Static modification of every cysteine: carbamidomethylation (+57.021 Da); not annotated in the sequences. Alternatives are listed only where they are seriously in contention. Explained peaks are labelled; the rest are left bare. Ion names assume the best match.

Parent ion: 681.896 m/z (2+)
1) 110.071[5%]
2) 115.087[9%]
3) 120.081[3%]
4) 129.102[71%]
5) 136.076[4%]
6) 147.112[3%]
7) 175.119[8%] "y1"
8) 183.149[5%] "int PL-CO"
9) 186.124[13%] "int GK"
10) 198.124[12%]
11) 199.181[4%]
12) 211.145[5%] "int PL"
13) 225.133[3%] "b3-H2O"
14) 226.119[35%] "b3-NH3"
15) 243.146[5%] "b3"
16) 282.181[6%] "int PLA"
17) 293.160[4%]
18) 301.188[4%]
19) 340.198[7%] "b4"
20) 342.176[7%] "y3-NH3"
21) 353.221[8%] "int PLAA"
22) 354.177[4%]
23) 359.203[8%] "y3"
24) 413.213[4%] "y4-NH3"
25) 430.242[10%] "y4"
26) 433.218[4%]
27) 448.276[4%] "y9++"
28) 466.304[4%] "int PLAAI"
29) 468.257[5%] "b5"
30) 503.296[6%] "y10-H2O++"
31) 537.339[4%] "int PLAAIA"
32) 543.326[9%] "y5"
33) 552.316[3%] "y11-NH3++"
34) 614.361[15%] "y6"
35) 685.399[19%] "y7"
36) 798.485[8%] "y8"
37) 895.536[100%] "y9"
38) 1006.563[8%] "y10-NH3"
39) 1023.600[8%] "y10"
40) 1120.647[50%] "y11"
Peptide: GGKPQPLAAIAPSR [0.99]
Elemental formula: C60H103N19O17

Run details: Sample details: run type: standard. The fragmentation method was HCD. These are synthetic peptides, not a digest.